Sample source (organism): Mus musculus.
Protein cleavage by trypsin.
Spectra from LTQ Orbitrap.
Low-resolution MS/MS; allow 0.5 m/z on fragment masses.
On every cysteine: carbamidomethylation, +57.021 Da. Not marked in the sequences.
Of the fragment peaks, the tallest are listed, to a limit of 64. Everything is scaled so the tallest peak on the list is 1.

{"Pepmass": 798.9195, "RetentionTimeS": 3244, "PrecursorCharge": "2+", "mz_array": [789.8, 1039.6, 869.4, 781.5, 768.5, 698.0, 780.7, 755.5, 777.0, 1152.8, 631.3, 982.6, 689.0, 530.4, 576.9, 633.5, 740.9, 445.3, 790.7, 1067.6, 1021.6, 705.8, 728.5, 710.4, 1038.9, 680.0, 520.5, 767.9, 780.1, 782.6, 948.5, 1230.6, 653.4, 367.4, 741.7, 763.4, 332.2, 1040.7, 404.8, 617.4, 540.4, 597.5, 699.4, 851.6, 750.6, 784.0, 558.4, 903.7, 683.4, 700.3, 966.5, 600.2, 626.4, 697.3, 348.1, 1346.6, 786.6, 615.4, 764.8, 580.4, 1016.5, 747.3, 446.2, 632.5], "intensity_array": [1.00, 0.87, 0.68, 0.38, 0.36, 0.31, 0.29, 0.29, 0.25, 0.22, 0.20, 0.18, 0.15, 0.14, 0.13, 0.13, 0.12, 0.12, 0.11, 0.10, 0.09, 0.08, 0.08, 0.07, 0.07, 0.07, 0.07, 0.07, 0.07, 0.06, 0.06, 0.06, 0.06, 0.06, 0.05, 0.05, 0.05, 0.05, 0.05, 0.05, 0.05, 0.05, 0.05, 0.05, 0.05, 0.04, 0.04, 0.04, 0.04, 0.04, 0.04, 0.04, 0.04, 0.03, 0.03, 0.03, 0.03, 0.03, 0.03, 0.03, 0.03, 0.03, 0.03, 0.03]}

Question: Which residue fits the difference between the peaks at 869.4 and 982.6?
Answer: The separation is 113.2, consistent with leucine or isoleucine (L/I) at residue mass 113.1.

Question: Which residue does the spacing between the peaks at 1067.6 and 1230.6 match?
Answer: The gap amounts to 163.0; the matching residue is tyrosine (Y) at residue mass 163.1.

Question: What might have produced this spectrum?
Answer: SDELLGLTHTYSVR(+6), very high

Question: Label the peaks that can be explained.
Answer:
mz,ion
332.2,b3
367.4,y3
445.3,b4
446.2,b4 M+1
530.4,y4
540.4,b5-H2O
558.4,b5
576.9,y10^2
615.4,b6
631.3,y5
632.5,y5 M+1
633.5,y11^2
689.0,y12-H2O^2
698.0,y12^2
710.4,b7-H2O
728.5,b7
755.5,y13^2
768.5,y6
789.8,precursor-H2O^2
869.4,y7
948.5,b9-H2O
966.5,b9
982.6,y8
1021.6,y9-H2O
1039.6,y9
1040.7,y9 M+1
1067.6,b10
1152.8,y10
1230.6,b11

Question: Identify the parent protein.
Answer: Transmembrane 9 superfamily member 1 (Tm9sf1, Q9DBU0), residues 194 to 207.

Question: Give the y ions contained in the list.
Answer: y3, y4, y5, y6, y7, y8, y9, y10, y11, y12 and y13.